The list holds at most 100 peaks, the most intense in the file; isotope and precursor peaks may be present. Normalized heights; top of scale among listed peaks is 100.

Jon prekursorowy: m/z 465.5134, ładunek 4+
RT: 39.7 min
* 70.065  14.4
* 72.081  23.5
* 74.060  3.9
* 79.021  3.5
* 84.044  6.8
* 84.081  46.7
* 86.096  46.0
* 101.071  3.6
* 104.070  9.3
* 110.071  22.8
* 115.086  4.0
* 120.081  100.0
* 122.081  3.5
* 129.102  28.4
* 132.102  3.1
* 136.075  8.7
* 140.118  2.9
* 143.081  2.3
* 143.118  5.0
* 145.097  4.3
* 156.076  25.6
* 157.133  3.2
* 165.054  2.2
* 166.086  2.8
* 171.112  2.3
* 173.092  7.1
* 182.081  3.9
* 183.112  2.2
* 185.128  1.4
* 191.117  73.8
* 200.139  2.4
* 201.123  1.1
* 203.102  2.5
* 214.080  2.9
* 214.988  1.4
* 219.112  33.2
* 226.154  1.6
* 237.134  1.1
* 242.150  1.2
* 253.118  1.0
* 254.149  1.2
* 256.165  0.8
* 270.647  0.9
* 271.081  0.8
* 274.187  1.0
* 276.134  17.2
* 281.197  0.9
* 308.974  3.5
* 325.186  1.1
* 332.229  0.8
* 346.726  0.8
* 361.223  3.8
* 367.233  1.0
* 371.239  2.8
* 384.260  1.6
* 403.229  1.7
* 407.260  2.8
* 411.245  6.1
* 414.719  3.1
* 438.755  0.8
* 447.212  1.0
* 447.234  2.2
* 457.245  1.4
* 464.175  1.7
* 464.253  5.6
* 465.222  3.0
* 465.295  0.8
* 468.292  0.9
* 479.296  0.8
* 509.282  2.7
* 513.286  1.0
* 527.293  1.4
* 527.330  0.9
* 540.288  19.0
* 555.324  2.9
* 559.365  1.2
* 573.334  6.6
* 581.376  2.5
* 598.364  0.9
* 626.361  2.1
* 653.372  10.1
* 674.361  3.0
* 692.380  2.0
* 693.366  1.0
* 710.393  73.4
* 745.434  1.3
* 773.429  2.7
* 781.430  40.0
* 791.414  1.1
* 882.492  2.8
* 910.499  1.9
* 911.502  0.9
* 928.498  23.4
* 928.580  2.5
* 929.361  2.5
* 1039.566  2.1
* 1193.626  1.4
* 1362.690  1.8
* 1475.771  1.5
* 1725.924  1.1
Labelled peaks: 74.06 is y1++ +K | 332.23 is y3 +KG | 479.30 is y4 +F | 1362.69 is y11 | 1475.77 is y12 +L | 200.14 is b2 +KA | 384.26 is b4 +AL | 438.76 is b8++ | 1039.57 is b9 +Y | 129.10 is y1-H2O | 183.11 is b2-NH3 | 254.15 is b3-NH3 | 367.23 is b4-NH3 | 361.22 is b7-H2O++ | 256.17 is int AAL | 447.23 is int NFKG | 72.08 is V immonium | 84.04 is Q-NH3 immonium | 84.08 is K-NH3 immonium | 86.10 is L/I immonium | 101.07 is Q immonium | 110.07 is H immonium | 120.08 is F immonium | 136.08 is Y immonium
Best candidate: KAALLNQHYQVNFKGK, about even; alternatively KPRNSTPPSLARNPAPGV, less likely

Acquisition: Organisms in this study: Homo sapiens and Human immunodeficiency virus 1. The study examines how HLA-C*12:02-restricted CD8+ T cells select an HIV-1 Pol escape mutant (PolV472A) and how KIR2DL2+ NK cells recognise cells infected with it. HLA class I immunopeptidomes were profiled from CD4.221-C*12:02 cells infected with wild-type NL4-3 or the PolV472A mutant virus, each sample split into odd and even HPLC fraction pools. The sample: strain: CD4.221-C*12:02; material: B lymphoblastoid cells; treatment: HIV-1 NL4-3 infection; genotype: virus wild type; time: 3 days post infection; extract: HLA class I peptides (W6/32 immunoprecipitation); fraction: odd fraction pool. The peptides were not produced by a protease digestion step. Acquisition instrument: Q Exactive HF.